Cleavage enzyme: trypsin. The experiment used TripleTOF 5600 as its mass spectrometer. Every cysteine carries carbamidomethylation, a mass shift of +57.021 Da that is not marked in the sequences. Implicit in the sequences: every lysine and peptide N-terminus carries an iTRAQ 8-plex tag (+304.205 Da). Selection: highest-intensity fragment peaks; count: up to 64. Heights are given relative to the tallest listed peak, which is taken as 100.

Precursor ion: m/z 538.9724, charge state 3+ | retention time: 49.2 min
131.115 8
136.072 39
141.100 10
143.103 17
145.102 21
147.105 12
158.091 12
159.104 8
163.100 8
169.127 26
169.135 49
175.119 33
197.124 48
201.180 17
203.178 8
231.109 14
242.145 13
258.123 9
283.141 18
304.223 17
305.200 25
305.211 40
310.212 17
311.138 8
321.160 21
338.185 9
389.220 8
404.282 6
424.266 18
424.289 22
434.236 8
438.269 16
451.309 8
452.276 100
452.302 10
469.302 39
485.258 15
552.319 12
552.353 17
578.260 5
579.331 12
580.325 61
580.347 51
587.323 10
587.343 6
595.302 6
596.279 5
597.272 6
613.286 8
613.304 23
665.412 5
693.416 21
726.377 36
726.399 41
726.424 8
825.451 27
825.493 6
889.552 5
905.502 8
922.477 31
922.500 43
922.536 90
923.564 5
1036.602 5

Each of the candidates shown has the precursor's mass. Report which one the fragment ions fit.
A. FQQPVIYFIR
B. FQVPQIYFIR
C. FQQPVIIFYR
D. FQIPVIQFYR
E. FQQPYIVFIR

Option D: FQIPVIQFYR.

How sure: very high
Peak assignments: y1-NH3+ = 158.09 | y1+ = 175.12 | tag ion = 305.21 | internal IPV = 310.21 | y2-NH3+ = 321.16 | y2+ = 338.19 | internal IQF = 389.22 | a1+ = 424.29 | internal QIPV = 438.27 | b1+ = 452.28 | y3+ = 485.26 | a2+ = 552.35 | b2+ = 580.35 | y4-H2O+ = 595.30 | y4-NH3+ = 596.28 | y4+ = 613.30 | a3+ = 665.41 | b3+ = 693.42 | y5+ = 726.40 | y6+ = 825.45 | b5+ = 889.55 | y7-NH3+ = 905.50 | y7+ = 922.50